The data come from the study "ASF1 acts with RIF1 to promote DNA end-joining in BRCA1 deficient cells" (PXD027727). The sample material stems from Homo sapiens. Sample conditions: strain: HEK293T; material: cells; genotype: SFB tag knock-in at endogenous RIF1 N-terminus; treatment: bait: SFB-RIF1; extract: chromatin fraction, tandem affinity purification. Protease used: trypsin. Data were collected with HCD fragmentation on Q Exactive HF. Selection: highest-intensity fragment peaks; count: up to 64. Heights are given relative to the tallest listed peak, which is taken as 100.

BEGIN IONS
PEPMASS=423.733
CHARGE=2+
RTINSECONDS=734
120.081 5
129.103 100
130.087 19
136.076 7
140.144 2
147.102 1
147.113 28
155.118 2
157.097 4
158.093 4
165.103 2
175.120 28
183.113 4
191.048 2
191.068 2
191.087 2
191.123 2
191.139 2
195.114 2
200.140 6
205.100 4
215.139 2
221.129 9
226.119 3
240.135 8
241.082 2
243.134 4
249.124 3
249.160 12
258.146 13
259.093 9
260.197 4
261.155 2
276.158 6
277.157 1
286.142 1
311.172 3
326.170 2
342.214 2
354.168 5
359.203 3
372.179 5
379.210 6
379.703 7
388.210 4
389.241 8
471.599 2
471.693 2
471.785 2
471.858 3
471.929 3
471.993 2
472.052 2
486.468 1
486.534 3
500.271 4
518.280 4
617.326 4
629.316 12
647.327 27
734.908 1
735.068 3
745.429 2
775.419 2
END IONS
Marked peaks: y1-H2O at 129.103, y1 at 147.113, y5 at 647.327, y1-NH3 at 130.087, y2-H2O at 258.146, y5-H2O at 629.316, y3 at 389.241, y6-NH3^2 at 379.703, y2 at 276.158, y6-H2O^2 at 379.210, b2 at 200.140, int EEL-H2O at 354.168, int EEL at 372.179, y4 at 518.280, b2-NH3 at 183.113, y6^2 at 388.210, y4-H2O at 500.271, b3-H2O at 311.172, y6 at 775.419, b5-H2O^2 at 277.157
Interpretation: AKEELEK
Est. probability: 0.90
Mods: none
Formula: C36H63N9O14
Backbone bonds with an ion: 6 of 6
Residues whose order the peaks leave open: none